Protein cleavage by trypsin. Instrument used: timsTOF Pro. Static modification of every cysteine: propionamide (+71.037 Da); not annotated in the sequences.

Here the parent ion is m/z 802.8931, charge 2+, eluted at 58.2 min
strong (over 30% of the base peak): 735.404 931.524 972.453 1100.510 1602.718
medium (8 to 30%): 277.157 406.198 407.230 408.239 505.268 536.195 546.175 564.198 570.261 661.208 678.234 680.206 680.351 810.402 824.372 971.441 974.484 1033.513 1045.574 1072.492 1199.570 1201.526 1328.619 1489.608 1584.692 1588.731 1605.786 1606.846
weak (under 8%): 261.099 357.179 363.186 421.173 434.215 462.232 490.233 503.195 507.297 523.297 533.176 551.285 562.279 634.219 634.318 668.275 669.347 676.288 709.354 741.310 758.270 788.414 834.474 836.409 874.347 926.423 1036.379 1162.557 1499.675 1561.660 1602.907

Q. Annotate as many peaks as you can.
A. 407.230 = y(3), 680.351 = y(5), 972.453 = y(7), 1100.510 = y(8), 1199.570 = y(9), 1328.619 = y(10), 277.157 = b(2), 406.198 = b(3), 505.268 = b(4), 357.179 = int EVQ, 421.173 = int QYE

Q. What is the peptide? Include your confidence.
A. YLEVQYECVPYK (prob. 99%)

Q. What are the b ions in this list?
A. b2, b3 and b4.

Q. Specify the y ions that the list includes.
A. y3, y5, y7, y8, y9 and y10.